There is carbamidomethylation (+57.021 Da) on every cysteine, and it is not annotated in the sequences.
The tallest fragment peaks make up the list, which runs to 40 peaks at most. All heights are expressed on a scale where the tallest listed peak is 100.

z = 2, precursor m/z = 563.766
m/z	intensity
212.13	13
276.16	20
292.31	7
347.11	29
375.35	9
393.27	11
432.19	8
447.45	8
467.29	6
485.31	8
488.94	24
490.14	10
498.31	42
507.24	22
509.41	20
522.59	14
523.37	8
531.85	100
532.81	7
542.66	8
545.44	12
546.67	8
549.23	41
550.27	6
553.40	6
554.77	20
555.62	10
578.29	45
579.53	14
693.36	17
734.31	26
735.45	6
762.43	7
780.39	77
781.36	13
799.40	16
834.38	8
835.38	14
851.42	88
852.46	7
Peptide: M[+15.9949]KASDGKTCL [0.99]
Modifications: oxidation on M1; Calculated monoisotopic mass: 1125.5158 Da; Protein: Pro-epidermal growth factor (EGF, P01133); Taxon: Homo sapiens; Measured neutral mass: 1125.517 Da; Order not shown by the fragments: M1-K2, G6-K7
Assignments:
276.16 → b_2
292.31 → y_2
347.11 → b_3
393.27 → y_3
498.31 → b_9 2+
549.23 → b_5
550.27 → b_5 isotope
554.77 → precursor-H2O 2+
578.29 → y_5
693.36 → y_6
734.31 → b_7
735.45 → b_7 isotope
762.43 → y_7-H2O
780.39 → y_7
781.36 → y_7 isotope
834.38 → y_8-NH3
835.38 → b_8
851.42 → y_8
852.46 → y_8 isotope

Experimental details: Sample organism: Homo sapiens. Sample details: method: Orbitrap Fusion Lumos, chymotrypsin digest, CID. The peptides result from digestion with chymotrypsin. How were the ions fragmented? By CID. Fragment masses are of low resolution, good to about 0.5 m/z.